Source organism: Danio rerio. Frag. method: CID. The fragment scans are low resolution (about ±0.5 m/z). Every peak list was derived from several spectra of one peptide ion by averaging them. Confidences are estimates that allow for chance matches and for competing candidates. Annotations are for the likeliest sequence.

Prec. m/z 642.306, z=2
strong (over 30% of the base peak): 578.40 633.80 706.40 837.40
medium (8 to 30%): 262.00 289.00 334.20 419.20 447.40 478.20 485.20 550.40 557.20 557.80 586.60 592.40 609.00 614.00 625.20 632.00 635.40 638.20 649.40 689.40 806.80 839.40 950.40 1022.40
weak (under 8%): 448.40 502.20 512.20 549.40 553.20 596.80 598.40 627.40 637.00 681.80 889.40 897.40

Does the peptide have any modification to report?
None to report.

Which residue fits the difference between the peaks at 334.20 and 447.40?
The residue matching the gap of 113.20 is leucine or isoleucine (L/I), residue mass 113.08.

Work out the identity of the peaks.
y2+ = 262.00; b3+ = 334.20; a4+ or y8++ = 419.20; b4+ = 447.40; b4+ M+1 = 448.40; y4+ = 478.20; a5+ = 550.40; b5+ = 578.40; y5+ = 592.40; y11++ = 614.00; precursor-H2O++ = 633.80; b6+ = 635.40; y6+ = 649.40; y7-NH3+ = 689.40; y7+ = 706.40; y8+ = 837.40; b9-H2O+ = 889.40; y9+ = 950.40; b10+ = 1022.40

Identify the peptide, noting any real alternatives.
GLYIMGGNTDSR
Estimated probability: 0.99